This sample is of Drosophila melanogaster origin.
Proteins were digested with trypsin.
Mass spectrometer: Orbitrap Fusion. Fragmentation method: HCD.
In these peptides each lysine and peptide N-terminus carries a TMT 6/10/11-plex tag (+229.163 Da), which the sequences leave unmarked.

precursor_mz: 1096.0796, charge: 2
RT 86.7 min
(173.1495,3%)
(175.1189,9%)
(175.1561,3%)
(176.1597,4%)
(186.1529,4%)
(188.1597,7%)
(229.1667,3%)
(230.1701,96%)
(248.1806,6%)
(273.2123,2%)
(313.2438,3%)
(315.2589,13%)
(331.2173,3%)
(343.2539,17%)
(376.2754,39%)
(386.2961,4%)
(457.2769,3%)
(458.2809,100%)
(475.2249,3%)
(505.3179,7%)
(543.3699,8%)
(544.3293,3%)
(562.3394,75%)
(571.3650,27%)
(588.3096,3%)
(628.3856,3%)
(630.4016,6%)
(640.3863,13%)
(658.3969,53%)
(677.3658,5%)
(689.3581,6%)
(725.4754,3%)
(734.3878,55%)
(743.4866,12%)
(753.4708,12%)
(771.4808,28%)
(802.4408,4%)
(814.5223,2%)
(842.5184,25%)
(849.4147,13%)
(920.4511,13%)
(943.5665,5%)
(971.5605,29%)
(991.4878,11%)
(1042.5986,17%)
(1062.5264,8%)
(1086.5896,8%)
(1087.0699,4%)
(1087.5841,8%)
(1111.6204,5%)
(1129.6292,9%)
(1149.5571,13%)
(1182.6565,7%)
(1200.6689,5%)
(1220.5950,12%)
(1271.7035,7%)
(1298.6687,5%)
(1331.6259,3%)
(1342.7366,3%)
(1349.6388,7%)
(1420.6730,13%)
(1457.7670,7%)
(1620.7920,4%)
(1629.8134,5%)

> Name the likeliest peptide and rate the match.
LDISIAEASAAADGDGEK [99%]

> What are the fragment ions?
230.17 intact tag, 315.26 a1+, 343.25 b1+, 376.28 y1+, 458.28 b2+, 505.32 y2+, 543.37 a3+, 544.33 y3-H2O+, 562.34 y3+, 571.37 b3+, 630.40 a4+, 640.39 b4-H2O+, 658.40 b4+, 677.37 y4+, 734.39 y5+, 743.49 a5+, 753.47 b5-H2O+, 771.48 b5+, 814.52 a6+, 842.52 b6+, 849.41 y6+, 920.45 y7+, 943.57 a7+, 971.56 b7+, 991.49 y8+, 1042.60 b8+, 1062.53 y9+, 1087.07 precursor-H2O++, 1111.62 b9-H2O+, 1129.63 b9+, 1149.56 y10+, 1182.66 b10-H2O+, 1200.67 b10+, 1220.60 y11+, 1271.70 b11+, 1331.63 y12-H2O+, 1342.74 b12+, 1349.64 y12+, 1420.67 y13+, 1457.77 b13+, 1620.79 y15+, 1629.81 b15+